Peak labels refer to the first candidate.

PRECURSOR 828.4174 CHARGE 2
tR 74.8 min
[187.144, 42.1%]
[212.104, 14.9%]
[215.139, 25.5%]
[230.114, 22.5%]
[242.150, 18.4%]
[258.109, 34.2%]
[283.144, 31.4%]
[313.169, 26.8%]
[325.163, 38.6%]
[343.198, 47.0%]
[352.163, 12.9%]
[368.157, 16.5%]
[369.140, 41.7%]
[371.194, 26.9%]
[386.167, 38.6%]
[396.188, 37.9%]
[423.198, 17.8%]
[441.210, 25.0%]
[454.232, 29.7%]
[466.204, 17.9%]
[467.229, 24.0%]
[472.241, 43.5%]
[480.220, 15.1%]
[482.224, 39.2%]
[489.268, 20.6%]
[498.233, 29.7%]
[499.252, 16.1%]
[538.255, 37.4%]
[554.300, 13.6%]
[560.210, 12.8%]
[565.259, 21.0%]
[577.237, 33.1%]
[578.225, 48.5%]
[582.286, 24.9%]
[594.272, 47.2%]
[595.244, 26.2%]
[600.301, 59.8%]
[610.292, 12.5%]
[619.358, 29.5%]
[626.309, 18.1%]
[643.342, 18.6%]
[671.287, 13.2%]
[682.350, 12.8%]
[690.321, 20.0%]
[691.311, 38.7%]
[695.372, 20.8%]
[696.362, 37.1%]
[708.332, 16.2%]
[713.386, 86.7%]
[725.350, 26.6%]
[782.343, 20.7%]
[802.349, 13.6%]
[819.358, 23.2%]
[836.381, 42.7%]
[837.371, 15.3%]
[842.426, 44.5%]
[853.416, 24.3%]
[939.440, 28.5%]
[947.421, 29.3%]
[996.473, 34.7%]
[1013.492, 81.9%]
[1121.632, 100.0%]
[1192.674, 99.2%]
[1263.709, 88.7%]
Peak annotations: a2 = 187.144 | b2 = 215.139 | b3 = 343.198 | int(QEQ-H2O) = 368.157 | int(LQE) = 371.194 | int(QEQ) = 386.167 | int(PNTQ) = 441.210 | b4-H2O = 454.232 | b4 = 472.241 | int(LQEQ) = 499.252 | b5-H2O = 582.286 | b5 = 600.301 | y6 = 643.342 | y7-H2O = 682.350 | b6-H2O = 695.372 | b6-NH3 = 696.362 | b6 = 713.386 | b7 = 842.426 | b8-NH3 = 939.440 | b9-NH3 = 996.473 | b9 = 1013.492
Possible peptides: {"TLQEQLENGPNTQLA": 0.99}
Modified residues: none; Theoretical neutral mass: 1654.8162 Da; Precursor error: +2.4 ppm; Explained intensity: 37%; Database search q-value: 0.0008; Source protein: Ribosome-binding protein 1 (Rrbp1, Q99PL5); Location: 985-999; Organism: Mus musculus; Observed mass: 1654.820 Da; Stretches of unproven order: T1-L2, N8-G9, P10-A15

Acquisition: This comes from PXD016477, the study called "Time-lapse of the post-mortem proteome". The sample was prepared from Mus musculus. The sample: strain: CBB6F1; material: mandible (dentary); genotype: wild type; treatment: post-mortem at 21 °C; time: 24 h post-mortem. The peptides result from digestion with trypsin. Instrument for these spectra: Q Exactive.